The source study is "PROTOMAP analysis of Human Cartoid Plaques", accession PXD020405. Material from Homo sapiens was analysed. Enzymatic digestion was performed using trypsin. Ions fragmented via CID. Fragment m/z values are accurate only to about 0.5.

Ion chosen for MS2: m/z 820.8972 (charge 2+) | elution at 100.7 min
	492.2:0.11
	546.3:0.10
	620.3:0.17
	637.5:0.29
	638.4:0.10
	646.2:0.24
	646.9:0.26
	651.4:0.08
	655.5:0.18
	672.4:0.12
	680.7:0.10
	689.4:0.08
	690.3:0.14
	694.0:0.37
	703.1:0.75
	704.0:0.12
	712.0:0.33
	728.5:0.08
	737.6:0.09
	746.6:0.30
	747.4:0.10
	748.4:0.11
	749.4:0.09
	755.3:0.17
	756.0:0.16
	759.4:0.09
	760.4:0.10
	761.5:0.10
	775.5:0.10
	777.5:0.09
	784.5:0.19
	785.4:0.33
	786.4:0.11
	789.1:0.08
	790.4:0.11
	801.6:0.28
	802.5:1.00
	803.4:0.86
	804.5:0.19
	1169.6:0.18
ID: M[Oxidation]QTDKPFDQTTISL 99%
Mass error: +2.1 ppm | From protein: Calponin-3 (CNN3, Q15417) | Position in protein: 193-206 | Measured neutral mass: 1639.780 Da | Residues the ladder does not order: M1-D4, P6-F7, D8-I12, S13-L14
Marked peaks:
	492.2:0.11 b4
	546.3:0.10 ?
	620.3:0.17 b5
	637.5:0.29 ?
	638.4:0.10 ?
	646.2:0.24 ?
	646.9:0.26 ?
	651.4:0.08 ?
	655.5:0.18 ?
	672.4:0.12 ?
	680.7:0.10 ?
	689.4:0.08 a6
	690.3:0.14 ?
	694.0:0.37 ?
	703.1:0.75 ?
	704.0:0.12 ?
	712.0:0.33 b12 2+
	728.5:0.08 ?
	737.6:0.09 ?
	746.6:0.30 ?
	747.4:0.10 ?
	748.4:0.11 ?
	749.4:0.09 ?
	755.3:0.17 ?
	756.0:0.16 ?
	759.4:0.09 y7-H2O
	760.4:0.10 y7-NH3
	761.5:0.10 ?
	775.5:0.10 ?
	777.5:0.09 y7
	784.5:0.19 ?
	785.4:0.33 ?
	786.4:0.11 ?
	789.1:0.08 ?
	790.4:0.11 ?
	801.6:0.28 ?
	802.5:1.00 ?
	803.4:0.86 ?
	804.5:0.19 ?
	1169.6:0.18 ?